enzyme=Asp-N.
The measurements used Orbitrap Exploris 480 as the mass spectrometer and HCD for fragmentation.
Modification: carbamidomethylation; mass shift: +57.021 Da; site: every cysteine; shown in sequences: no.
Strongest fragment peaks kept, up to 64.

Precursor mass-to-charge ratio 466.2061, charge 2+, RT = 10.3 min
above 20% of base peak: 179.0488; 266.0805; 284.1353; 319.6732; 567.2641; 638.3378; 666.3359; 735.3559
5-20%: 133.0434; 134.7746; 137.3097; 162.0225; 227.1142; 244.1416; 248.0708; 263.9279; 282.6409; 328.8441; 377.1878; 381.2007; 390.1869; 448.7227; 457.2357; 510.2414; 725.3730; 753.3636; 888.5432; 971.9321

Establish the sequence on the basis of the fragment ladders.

Precursor (2+) at m/z 466.2061: neutral mass 930.398 Da.

b series from the N-terminal end, starting value H+ (1.007):
b2 244.1416: +243.1343 = perhaps D + K, or R + S (order unknown)
b3 381.2007: +137.0591 = H
b4 510.2414: +129.0407 = E
b5 567.2641: +57.0227 = G
b6 666.3359: +99.0718 = V
b7 753.3636: +87.0277 = S
From the last b ion to the whole peptide (MH+, less water): 160.03 = C(+57.02)

Combined: <gap 243.1343>HEGVSC. These steps give only the mass of each gap.

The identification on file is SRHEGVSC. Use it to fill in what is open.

243.1343 = SR (calculated 243.133)
The whole peptide comes to 930.398 Da, against 930.398 measured.

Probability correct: 0.99
Marked peaks: immonium C(cam) = 133.04 | y1 = 179.05 | b2-NH3 = 227.11 | b2 = 244.14 | y2-H2O = 248.07 | y2 = 266.08 | b5++ = 284.14 | b7++ = 377.19 | b3 = 381.20 | b4 = 510.24 | b5 = 567.26 | a6 = 638.34 | b6 = 666.34 | a7 = 725.37 | b7-H2O = 735.36 | b7 = 753.36